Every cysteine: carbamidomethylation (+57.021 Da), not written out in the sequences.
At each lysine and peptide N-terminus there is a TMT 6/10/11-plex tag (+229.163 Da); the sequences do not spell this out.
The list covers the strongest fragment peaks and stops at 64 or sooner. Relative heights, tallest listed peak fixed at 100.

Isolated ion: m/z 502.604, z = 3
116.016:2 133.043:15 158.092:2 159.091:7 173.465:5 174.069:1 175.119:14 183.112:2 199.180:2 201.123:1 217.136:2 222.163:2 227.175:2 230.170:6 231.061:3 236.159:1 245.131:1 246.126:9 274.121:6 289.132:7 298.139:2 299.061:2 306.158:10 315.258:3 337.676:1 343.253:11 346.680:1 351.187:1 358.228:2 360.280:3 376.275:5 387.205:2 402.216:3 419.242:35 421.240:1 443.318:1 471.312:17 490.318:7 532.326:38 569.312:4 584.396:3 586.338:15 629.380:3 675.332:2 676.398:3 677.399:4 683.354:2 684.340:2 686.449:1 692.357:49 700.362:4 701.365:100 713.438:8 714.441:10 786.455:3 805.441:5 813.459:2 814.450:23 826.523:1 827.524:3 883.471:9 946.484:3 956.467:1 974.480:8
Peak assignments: 175.12 y1+ +R, 306.16 y2+ +M, 419.24 y3+ +I, 532.33 y4+ +I, 692.36 y5+ +C, 346.68 y5++, 805.44 y6+ +L, 343.25 b1+ +L, 471.31 b2+ +Q, 586.34 b3+ +D, 701.37 b4+ +D, 814.45 b5+ +L, 974.48 b6+ +C, 158.09 y1-NH3+, 289.13 y2-NH3+, 402.22 y3-NH3+, 675.33 y5-NH3+, 569.31 b3-NH3+, 683.35 b4-H2O+, 684.34 b4-NH3+, 956.47 b6-H2O+, 315.26 a1+, 443.32 a2+, 786.46 a5+, 946.48 a6+, 199.18 internal II-CO, 217.14 internal IM-CO, 227.18 internal II, 231.06 internal DD, 245.13 internal IM, 246.13 internal LC-CO, 274.12 internal LC, 387.21 internal LCI, 133.04 imm(C(cam)), 230.17 cleaved tag
Best match: LQDDLCIIMR - 99%
Modifications: only the fixed ones
Calculated mass: 1504.7945 Da
Explained intensity: 81%
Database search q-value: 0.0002
Protein's organism: Chaetomium thermophilum
Observed mass: 1504.790 Da

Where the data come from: Species sampled: Thermochaetoides thermophila. Conditions of this sample: strain: CGMCC 3.17990; material: mycelium; medium: CCM medium; time: 3 days growth; temperature: 30, 50 and 55 °C mixed in one TMT set; fraction: 3. Digestion of the proteins employed trypsin. The peptide ions were fragmented by HCD; the mass spectrometer was Q Exactive Plus.